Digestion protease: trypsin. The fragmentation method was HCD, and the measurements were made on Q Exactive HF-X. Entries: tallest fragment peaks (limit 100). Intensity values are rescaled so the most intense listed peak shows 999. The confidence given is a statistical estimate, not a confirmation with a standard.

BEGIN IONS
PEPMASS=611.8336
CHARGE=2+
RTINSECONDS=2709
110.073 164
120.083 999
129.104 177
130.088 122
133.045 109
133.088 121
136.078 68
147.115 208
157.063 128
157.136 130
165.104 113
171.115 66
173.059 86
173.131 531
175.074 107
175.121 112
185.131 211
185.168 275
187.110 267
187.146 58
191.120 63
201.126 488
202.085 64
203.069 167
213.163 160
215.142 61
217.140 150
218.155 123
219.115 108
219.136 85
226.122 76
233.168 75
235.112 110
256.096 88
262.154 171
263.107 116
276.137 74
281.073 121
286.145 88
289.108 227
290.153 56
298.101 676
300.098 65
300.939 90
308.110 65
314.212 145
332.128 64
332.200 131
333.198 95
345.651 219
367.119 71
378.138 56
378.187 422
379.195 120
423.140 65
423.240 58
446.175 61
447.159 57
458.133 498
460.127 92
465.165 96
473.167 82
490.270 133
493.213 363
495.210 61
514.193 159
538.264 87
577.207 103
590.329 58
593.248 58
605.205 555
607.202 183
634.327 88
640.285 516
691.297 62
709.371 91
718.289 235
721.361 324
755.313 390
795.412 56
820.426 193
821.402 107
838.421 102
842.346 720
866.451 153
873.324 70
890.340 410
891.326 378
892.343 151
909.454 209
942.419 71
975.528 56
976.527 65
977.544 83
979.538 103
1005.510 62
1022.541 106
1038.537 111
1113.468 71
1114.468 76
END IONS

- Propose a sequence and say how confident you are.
  IAFAVSSGIDSR
Confidence: near certain

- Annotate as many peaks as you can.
  120.083 = F immonium; 157.136 = a(2); 175.121 = y(1); 185.131 = b(2); 262.154 = y(2); 332.200 = b(3); 490.270 = y(4); 634.327 = y(6); 721.361 = y(7); 820.426 = y(8); 1038.537 = y(10)
Likely also present: C(+57.02)HC(+57.02)FIGDVSDFDC(+57.02)AK/3 at m/z 610.92, with 147.115 = y(1); 218.155 = y(2); 298.101 = b(2); 378.187 = y(3); 458.133 = b(3); 493.213 = y(4); 605.205 = b(4); 640.285 = y(5); 718.289 = b(5); 755.313 = y(6); 842.346 = y(7); 890.340 = b(7); 1113.468 = y(10)